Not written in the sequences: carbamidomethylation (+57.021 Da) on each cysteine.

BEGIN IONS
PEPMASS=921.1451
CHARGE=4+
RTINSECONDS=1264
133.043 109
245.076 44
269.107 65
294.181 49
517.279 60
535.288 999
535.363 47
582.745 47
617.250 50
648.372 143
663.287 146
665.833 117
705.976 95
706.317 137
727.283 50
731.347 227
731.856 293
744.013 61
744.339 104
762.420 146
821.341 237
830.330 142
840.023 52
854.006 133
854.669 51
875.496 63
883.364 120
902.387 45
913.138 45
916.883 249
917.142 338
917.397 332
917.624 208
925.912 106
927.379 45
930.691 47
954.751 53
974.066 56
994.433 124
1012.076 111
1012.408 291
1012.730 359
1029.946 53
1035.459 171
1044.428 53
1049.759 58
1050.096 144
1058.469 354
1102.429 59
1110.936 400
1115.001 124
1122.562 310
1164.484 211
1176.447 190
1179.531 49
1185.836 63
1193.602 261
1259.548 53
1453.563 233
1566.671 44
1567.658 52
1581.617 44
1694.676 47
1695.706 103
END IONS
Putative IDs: {"KGTTGCTDVDECEIGAHNCDMHASCLNIPGSFK": "99%"}
Molecular formula: C148H233N45O55S5; Calculated mass: 3680.5422 Da; Precursor error: +2.5 ppm; Cleavages seen: 19 of 32; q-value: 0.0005; Protein: Fibrillin-2 (FBN2, P35556); Organism: Homo sapiens; Observed mass: 3680.551 Da
Identified fragments: 294.181 -> y2, 535.288 -> y5, 648.372 -> y6, 762.420 -> y7, 875.496 -> y8, 1122.562 -> y10, 1193.602 -> y11, 665.833 -> y12 2+, 731.347 -> y13 2+, 925.912 -> y16 2+, 994.433 -> y17 2+, 663.287 -> y17 3+, 1029.946 -> y18 2+, 1058.469 -> y19 2+, 705.976 -> y19 3+, 1115.001 -> y20 2+, 1179.531 -> y21 2+, 1259.548 -> y22 2+, 840.023 -> y22 3+, 706.317 -> b7, 821.341 -> b8, 1035.459 -> b10, 1164.484 -> b11, 582.745 -> b11 2+, 1453.563 -> b13, 727.283 -> b13 2+, 1566.671 -> b14, 1694.676 -> b16, 1110.936 -> b20 2+, 1176.447 -> b21 2+, 830.330 -> b22 3+, 854.006 -> b23 3+, 974.066 -> b26 3+, 1012.076 -> b27 3+, 1049.759 -> b28 3+, 517.279 -> y5-H2O, 917.397 -> y16-NH3 2+, 902.387 -> b9-H2O, 1044.428 -> b19-H2O 2+, 1102.429 -> b20-NH3 2+, 916.883 -> p-NH3 4+, 245.076 -> int. DE, 269.107 -> int. MH, 133.043 -> immonium C(cam), 917.142 -> p-NH3 4+ 13C, 1012.408 -> b27 3+ 13C, 1050.096 -> b28 3+ 13C

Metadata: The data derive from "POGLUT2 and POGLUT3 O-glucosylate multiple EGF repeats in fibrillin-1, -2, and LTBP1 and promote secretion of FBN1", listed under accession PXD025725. Source organism: Homo sapiens. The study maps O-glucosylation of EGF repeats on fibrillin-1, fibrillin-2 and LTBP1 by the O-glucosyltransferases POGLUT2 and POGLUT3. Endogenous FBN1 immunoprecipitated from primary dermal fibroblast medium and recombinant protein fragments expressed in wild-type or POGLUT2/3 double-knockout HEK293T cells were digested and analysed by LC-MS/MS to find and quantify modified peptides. Sample conditions: strain: HEK293T; material: recombinant protein purified from conditioned medium; genotype: wild type; protein: FBN2 N-terminal fragment. Peptides were produced with trypsin as the protease. The spectra come from Q Exactive, and fragmentation was by HCD.